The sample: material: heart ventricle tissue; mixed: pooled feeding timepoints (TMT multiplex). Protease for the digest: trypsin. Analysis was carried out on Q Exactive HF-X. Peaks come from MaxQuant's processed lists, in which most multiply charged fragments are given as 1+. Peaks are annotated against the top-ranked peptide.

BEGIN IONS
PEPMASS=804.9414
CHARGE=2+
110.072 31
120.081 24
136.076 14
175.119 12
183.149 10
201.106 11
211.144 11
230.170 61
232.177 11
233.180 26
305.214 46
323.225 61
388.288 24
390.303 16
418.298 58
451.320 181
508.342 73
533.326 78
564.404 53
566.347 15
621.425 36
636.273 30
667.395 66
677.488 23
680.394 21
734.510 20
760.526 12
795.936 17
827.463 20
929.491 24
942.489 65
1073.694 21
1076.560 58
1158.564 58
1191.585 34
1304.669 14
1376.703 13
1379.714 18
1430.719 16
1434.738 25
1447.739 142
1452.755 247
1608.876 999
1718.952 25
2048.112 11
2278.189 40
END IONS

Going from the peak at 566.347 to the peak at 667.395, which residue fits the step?
The observed gap, 101.048, agrees with the residue mass of threonine (T), 101.048.

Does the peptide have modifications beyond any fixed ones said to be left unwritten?
Yes, it has a TMTpro tag on the N-terminus and a TMTpro tag on K8.

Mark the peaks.
y1 451.32
y2 566.35
y3 667.40
y5 929.49
y6 1076.56
y7 1191.59
b1 418.30
b2 533.33
b3 680.39
b4 827.46
b5 942.49
b7 1158.56
a1 390.30
parent-H2O++ 795.94
parent 1608.88
immonium F 120.08
intact tag 305.21

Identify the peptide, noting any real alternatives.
{"(tmtpro)-LDFFDTDK(tmtpro)": 0.99}

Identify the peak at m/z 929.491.
Assignment for m/z 929.491: y5, i.e. the last 5 residues (FDTDK), charge 1+.